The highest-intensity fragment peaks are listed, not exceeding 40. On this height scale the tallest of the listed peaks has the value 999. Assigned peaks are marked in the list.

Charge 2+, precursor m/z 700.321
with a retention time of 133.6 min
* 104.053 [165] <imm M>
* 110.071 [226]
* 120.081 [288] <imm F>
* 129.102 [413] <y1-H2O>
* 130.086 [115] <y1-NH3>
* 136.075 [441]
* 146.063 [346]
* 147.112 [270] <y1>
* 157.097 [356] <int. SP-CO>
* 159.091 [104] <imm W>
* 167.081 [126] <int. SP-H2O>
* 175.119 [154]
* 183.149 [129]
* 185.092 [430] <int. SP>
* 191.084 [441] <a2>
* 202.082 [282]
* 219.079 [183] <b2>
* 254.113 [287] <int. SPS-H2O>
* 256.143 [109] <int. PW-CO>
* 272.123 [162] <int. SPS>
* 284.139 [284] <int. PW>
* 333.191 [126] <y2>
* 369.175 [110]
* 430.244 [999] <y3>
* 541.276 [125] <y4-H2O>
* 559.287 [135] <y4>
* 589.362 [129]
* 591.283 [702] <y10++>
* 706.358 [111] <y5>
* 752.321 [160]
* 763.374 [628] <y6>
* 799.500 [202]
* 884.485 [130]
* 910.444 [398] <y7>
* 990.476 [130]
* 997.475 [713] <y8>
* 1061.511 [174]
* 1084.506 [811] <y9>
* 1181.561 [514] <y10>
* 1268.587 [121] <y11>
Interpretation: MSPSSFGFEPWK (near certain, 99%)
Modified residues: none | Chemical formula: C66H90N14O18S | Calculated monoisotopic mass: 1398.6278 Da | Matched intensity: 78% | Backbone bonds with an ion: 11 of 11 | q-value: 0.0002 | Neutral mass: 1398.627 Da | Order not shown by the fragments: none

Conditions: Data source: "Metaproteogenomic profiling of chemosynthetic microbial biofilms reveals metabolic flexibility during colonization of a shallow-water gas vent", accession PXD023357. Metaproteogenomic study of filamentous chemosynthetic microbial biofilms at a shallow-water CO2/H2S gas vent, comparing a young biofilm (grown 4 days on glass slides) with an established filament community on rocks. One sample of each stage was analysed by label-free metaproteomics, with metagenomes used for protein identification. Experimental condition: organism: microbial mat metagenome (Epsilon- and Gammaproteobacteria); material: filamentous microbial biofilm; setting: shallow-water marine gas vent, about 3 m depth; extract: total protein, Laemmli buffer and urea, in-gel trypsin digest; method: label-free nanoLC-MS/MS, C18, Q Exactive HF, data-dependent acquisition. Protein digestion was performed with trypsin.